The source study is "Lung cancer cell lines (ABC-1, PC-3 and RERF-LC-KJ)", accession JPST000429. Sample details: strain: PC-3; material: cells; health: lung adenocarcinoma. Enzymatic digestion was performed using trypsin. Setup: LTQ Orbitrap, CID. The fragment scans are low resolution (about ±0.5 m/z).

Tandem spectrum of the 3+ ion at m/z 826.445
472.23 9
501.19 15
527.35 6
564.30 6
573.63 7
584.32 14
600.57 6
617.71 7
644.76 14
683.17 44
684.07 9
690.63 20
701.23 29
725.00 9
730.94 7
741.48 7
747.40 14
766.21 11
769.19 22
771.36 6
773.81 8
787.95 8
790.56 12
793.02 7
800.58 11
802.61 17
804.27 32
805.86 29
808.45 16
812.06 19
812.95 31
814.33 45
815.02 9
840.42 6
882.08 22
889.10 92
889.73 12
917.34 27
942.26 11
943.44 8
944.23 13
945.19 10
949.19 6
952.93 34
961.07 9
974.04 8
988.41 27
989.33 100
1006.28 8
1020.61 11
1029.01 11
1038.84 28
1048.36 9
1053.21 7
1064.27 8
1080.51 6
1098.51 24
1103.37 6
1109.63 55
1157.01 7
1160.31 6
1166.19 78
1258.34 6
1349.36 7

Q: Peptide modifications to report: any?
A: Yes - carbamylation on the N-terminus.

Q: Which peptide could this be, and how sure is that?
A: [Carbamyl]-DDQVTVIGAGVTLHEALAAAELLK (fairly confident)

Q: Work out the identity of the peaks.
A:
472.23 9 none
501.19 15 b4
527.35 6 none
564.30 6 none
573.63 7 none
584.32 14 none
600.57 6 b12(2+)
617.71 7 none
644.76 14 none
683.17 44 none
684.07 9 none
690.63 20 y13(2+)
701.23 29 b6
725.00 9 none
730.94 7 y14-18(2+)
741.48 7 none
747.40 14 none
766.21 11 none
769.19 22 none
771.36 6 none
773.81 8 y23(3+)
787.95 8 none
790.56 12 none
793.02 7 none
800.58 11 none
802.61 17 none
804.27 32 y16(2+)
805.86 29 none
808.45 16 none
812.06 19 none
812.95 31 none
814.33 45 b7
815.02 9 none
840.42 6 none
882.08 22 b17(2+)
889.10 92 y18(2+)
889.73 12 none
917.34 27 b18(2+)
942.26 11 none
943.44 8 none
944.23 13 none
945.19 10 none
949.19 6 none
952.93 34 b19(2+)
961.07 9 none
974.04 8 none
988.41 27 b20(2+)
989.33 100 y20(2+)
1006.28 8 none
1020.61 11 none
1029.01 11 none
1038.84 28 y21(2+)
1048.36 9 none
1053.21 7 b21(2+)
1064.27 8 none
1080.51 6 b11-18
1098.51 24 b11
1103.37 6 none
1109.63 55 b22(2+)
1157.01 7 none
1160.31 6 y23(2+)
1166.19 78 b23(2+)
1258.34 6 none
1349.36 7 none

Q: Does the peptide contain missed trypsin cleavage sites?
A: No missed cleavages.

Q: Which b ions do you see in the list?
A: b4, b6, b7, b11, b12, b17, b18, b19, b20, b21, b22 and b23.

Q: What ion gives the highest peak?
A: At m/z 989.33: y20(2+), corresponding to the last 20 residues (TVIGAGVTLHEALAAAELLK), charge 2+.